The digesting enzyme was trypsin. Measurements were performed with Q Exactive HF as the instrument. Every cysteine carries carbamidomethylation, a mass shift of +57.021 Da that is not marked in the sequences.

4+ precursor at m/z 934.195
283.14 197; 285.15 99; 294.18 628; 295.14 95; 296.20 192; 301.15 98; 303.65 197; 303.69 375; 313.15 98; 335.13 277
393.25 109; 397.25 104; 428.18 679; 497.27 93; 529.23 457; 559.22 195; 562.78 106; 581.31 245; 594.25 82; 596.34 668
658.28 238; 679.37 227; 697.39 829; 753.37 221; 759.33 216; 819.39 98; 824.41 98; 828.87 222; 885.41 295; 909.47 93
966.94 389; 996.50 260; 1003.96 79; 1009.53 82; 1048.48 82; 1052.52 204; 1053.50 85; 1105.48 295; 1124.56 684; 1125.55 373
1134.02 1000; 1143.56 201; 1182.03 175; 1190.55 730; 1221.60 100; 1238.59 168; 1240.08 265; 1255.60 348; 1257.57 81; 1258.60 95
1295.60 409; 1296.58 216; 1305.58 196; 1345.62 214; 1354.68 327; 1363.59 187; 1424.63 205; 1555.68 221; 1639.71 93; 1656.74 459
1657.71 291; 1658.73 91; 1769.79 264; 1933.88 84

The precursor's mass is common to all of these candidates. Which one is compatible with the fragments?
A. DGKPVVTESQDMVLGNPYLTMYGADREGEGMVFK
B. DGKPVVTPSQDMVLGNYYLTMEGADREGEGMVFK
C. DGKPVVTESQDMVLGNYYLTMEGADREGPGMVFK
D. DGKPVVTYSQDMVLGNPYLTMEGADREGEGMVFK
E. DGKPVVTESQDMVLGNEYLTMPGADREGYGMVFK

B: DGKPVVTPSQDMVLGNYYLTMEGADREGEGMVFK. Matched b and y ions stand at 10 for A, 28 for B, 7 for C, 18 for D and 7 for E.

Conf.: very high
Identified fragments:
294.18,y2
393.25,y3
581.31,y5
1052.52,y9
1238.59,y11
1295.60,y12
1424.63,y13
1555.68,y14
1656.74,y15
828.87,y15 2+
1769.79,y16
885.41,y16 2+
966.94,y17 2+
1048.48,y18 2+
1105.48,y19 2+
1134.02,y20 2+
1190.55,y21 2+
1240.08,y22 2+
1305.58,y23 2+
301.15,b3
497.27,b5
596.34,b6
697.39,b7
1009.53,b10
1124.56,b11
562.78,b11 2+
1255.60,b12
1354.68,b13
1639.71,y15-NH3
1182.03,y21-NH3 2+
1296.58,y23-H2O 2+
283.14,b3-H2O
679.37,b7-H2O
285.15,LGN internal
295.14,PSQ-H2O internal
296.20,PVV internal
313.15,PSQ internal
335.13,GNY internal
397.25,PVVT internal
428.18,PSQD internal
559.22,PSQDM internal
658.28,PSQDMV internal